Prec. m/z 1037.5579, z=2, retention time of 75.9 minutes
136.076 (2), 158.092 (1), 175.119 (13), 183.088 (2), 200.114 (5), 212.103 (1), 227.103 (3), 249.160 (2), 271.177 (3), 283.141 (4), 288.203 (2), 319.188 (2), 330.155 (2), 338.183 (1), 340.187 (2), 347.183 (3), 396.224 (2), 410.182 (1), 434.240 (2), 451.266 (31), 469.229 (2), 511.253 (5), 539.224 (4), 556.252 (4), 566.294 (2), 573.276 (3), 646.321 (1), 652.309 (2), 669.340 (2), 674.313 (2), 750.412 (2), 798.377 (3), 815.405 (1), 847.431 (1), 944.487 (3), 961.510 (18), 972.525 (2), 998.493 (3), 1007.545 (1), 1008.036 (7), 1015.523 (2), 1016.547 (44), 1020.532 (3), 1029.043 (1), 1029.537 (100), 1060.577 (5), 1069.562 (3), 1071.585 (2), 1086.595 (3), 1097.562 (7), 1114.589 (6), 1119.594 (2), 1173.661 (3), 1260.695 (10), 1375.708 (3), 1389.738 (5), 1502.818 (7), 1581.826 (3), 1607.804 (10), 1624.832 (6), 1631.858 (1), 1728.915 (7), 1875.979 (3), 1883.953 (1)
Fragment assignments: 175.119 = y1 | 288.203 = y2 | 451.266 = y3 | 566.294 = y4 | 750.412 = y6 | 961.510 = y8 | 1060.577 = y9 | 1173.661 = y10 | 1260.695 = y11 | 1389.738 = y12 | 1502.818 = y13 | 1631.858 = y14 | 1728.915 = y15 | 1875.979 = y16 | 158.092 = y1-NH3 | 271.177 = y2-NH3 | 434.240 = y3-NH3 | 847.431 = y7-NH3 | 944.487 = y8-NH3 | 1029.043 = precursor-NH3²⁺ | 283.141 = PNA internal | 340.187 = PEL internal | 396.224 = PNAL internal | 469.229 = PELE internal | 511.253 = PNALD internal | 674.313 = PNALDY internal | 136.076 = imm. Y
Proposed peptide: [+42.0106]-RFPELESLVPNALDYIR
Match probability: 90%
Not ruled out: none close
Elemental formula: C95H148N24O28
Mass error: +5.7 ppm
Bond coverage: 14 of 16
Species: Homo sapiens

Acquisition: Species of origin: Homo sapiens. Proteolysis was carried out with trypsin. The experiment used HCD for fragmentation.